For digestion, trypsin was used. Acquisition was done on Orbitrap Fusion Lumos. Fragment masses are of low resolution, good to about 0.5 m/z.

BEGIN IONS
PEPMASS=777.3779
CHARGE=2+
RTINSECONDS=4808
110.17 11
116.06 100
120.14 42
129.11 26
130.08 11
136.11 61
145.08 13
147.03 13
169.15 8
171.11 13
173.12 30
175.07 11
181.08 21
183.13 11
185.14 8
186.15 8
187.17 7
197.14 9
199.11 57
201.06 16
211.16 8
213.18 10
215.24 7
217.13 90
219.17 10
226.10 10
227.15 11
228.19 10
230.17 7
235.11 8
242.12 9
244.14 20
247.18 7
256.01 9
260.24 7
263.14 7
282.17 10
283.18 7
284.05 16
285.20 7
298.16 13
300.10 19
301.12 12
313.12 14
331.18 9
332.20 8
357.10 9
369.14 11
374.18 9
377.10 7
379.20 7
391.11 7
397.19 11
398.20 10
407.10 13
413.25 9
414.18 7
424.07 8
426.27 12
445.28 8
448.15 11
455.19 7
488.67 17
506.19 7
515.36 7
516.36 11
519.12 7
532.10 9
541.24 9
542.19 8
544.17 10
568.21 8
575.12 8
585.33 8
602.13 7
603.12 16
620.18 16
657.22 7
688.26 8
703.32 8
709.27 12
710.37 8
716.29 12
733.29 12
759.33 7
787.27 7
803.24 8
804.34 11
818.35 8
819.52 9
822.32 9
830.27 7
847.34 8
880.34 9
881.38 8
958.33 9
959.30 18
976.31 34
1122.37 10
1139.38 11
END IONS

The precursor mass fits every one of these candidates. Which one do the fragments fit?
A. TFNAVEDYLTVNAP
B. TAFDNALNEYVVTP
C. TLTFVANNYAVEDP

Choose B, TAFDNALNEYVVTP. The b and y ions that match come to 3 for A, 8 for B and 2 for C.

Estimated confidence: 99%
Peak assignments: y(1) = 116.06, F immonium = 120.14, Y immonium = 136.11, a(2) = 145.08, b(2) = 173.12, y(2)-H2O = 199.11, y(2) = 217.13, y(3)-H2O = 298.16, y(4)-H2O = 397.19, a(4) = 407.10, b(5)-NH3 = 532.10, b(6)-H2O = 602.13, b(6)-NH3 = 603.12, b(6) = 620.18, b(7)-NH3 = 716.29, b(7) = 733.29, y(7)-NH3 = 804.34, b(8)-NH3 = 830.27, b(8) = 847.34, b(9)-H2O = 958.33, b(9) = 976.31, b(10) = 1139.38